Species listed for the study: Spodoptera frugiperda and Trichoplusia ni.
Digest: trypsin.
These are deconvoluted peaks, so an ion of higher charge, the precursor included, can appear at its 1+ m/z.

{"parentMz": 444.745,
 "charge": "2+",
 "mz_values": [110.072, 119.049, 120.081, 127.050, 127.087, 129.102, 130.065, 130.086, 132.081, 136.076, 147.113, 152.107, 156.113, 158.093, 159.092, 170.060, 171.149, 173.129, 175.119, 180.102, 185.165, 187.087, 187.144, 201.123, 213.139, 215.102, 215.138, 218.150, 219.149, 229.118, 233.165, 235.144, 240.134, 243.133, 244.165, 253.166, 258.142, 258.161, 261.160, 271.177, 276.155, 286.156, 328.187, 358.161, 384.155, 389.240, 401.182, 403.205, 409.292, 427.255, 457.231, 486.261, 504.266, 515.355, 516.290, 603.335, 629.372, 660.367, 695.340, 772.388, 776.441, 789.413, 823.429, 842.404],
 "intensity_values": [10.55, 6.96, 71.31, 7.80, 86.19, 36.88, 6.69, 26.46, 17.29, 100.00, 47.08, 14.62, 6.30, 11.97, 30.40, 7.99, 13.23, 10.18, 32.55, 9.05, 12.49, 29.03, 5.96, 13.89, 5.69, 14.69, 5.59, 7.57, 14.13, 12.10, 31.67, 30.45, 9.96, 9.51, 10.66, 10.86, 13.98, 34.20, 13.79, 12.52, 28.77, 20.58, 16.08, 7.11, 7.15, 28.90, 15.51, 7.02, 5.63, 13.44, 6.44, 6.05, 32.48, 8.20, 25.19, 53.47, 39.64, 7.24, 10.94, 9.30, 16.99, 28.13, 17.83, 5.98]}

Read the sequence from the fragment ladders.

Precursor m/z 444.745, charge 2+, neutral mass 887.475 Da.

The y ions, taken from the C-terminus, build up from water plus a proton (19.018):
y1 147.113: +128.095 = K
y2 276.155: +129.042 = E
y3 389.240: +113.085 = L/I
y4 504.266: +115.026 = D
y5 603.335: +99.069 = V
y6 789.413: +186.078 = W
Intact peptide (MH+) less the final y ion: 99.07 = V

Matched peptide: VWVDLEK. Calculated mass: 887.475 Da. The steps do not tell L from I, so the letters chosen there are not shown by the ladders.

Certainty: 99%
Matched peaks: 129.102 is y1-H2O | 130.086 is y1-NH3 | 147.113 is y1 | 159.092 is imm. W | 258.142 is y2-H2O | 258.161 is a2 | 276.155 is y2 | 286.156 is b2 | 328.187 is VDL internal | 358.161 is DLE internal | 389.240 is y3 | 401.182 is WVD internal | 457.231 is VDLE internal | 486.261 is y4-H2O | 504.266 is y4 | 603.335 is y5 | 772.388 is y6-NH3 | 789.413 is y6